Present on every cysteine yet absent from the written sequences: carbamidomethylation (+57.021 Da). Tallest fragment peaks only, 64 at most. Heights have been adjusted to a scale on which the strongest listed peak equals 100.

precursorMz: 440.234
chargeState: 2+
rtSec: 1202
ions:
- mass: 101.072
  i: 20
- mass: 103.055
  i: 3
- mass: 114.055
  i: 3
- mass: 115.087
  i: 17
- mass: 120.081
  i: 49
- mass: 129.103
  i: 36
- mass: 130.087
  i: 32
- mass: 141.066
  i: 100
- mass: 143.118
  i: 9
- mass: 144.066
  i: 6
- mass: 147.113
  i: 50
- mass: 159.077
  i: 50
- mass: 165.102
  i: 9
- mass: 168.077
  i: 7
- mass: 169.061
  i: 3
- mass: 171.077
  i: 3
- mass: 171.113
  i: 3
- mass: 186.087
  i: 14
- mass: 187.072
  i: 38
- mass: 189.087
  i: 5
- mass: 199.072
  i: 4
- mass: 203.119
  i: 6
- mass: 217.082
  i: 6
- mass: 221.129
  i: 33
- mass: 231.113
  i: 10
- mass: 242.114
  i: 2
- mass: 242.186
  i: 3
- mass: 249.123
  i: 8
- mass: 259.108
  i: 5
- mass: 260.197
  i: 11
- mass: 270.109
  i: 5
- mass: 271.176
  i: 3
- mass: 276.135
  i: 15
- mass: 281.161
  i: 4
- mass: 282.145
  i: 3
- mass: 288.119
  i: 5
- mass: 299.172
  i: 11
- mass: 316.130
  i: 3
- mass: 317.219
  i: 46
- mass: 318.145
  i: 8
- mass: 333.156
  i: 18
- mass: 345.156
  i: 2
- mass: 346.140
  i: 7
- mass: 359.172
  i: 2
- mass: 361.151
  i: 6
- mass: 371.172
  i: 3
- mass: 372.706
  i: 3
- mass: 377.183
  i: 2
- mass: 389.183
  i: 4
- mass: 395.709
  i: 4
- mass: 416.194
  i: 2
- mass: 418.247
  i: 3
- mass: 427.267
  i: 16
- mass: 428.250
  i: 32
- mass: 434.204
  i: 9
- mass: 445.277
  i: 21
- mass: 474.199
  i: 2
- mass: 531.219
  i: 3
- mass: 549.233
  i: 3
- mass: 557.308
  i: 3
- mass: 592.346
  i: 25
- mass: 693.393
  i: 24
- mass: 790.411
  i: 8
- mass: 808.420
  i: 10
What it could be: {"ADTFQGLK": "99%"}
Share of listed intensity explained: 74%; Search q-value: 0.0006; Neutral mass: 878.453 Da
Fragment annotation: y1 (147.113); y2 (260.197); y3 (317.219); y4 (445.277); y5 (592.346); y6 (693.393); y7 (808.420); b2 (187.072); b3 (288.119); y1-H2O (129.103); y1-NH3 (130.087); y2-H2O (242.186); y4-H2O (427.267); y4-NH3 (428.250); y7-H2O (790.411); y7-H2O 2+ (395.709); b2-H2O (169.061); b3-H2O (270.109); a2 (159.077); internal GL-CO (143.118); internal GL (171.113); internal QG (186.087); internal DT-CO (189.087); internal DT-H2O (199.072); internal DT (217.082); internal TF-CO (221.129); internal TF-H2O (231.113); internal TF (249.123); internal FQ (276.135); internal QGL (299.172); internal FQG (333.156); internal TFQ-H2O (359.172); internal TFQ (377.183); internal TFQG (434.204); immonium Q (101.072); immonium F (120.081)

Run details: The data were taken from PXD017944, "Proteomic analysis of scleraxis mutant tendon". Sample from Mus musculus. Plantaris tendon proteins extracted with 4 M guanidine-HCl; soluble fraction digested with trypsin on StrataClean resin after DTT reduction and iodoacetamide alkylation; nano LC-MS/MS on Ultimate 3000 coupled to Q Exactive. Sample details: material: plantaris tendon; genotype: scleraxis mutant; treatment: mechanical overload; time: 14 days overload; extract: 4 M guanidine-HCl soluble fraction. The proteins underwent trypsin digestion. Which instrument? Q Exactive.